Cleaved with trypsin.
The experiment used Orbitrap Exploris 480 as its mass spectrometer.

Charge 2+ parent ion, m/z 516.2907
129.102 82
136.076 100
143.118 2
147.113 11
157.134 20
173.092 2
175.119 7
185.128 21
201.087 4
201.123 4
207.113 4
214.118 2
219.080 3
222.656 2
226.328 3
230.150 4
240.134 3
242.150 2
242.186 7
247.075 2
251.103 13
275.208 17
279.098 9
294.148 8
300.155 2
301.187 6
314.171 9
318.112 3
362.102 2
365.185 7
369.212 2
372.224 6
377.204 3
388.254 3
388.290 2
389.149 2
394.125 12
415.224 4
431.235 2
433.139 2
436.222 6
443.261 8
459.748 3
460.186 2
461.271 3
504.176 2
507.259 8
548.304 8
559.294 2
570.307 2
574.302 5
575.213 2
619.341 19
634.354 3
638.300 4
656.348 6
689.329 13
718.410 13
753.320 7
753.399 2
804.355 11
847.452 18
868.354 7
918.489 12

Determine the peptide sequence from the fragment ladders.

The precursor sits at m/z 516.2907 with charge 2+, so the neutral mass is 1030.567 Da.

Take water plus a proton (19.018) as the start and read the y series from the C-terminus:
y1 147.113: +128.095 = K
y2 275.208: +128.095 = K
y? 461.271: +186.063 = possibly W, or A + D, or E + G (order not shown)
y? 548.304: +87.033 = S
y? 619.341: +71.037 = A
y? 718.410: +99.069 = V
y? 847.452: +129.042 = E
y? 918.489: +71.037 = A
Subtracting the last y ion from MH+: 113.09 = L/I

b series from the N-terminal end, starting value H+ (1.007):
b2 185.128: +184.121 = possibly A + L/I (order not shown)
b3 314.171: +129.043 = E

Combined: LAEVAS[186.063 Da]KK. These steps give only the mass of each gap. Each L may be isoleucine.

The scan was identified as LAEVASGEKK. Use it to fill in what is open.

GE weighs 186.064, for the gap of 186.063.
Its calculated mass is 1030.566 Da, and the precursor gives 1030.567.

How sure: confident, 99%
Peaks accounted for: 129.102: y1-H2O, 185.128: b2, 157.134: a2, 619.341: y6, 847.452: y8, 275.208: y2, 718.410: y7, 918.489: y9, 147.113: y1, 314.171: b3, 443.261: y4-H2O, 548.304: y5, 415.224: y8-H2O(2+), 461.271: y4, 459.748: y9(2+), 300.155: int. AEV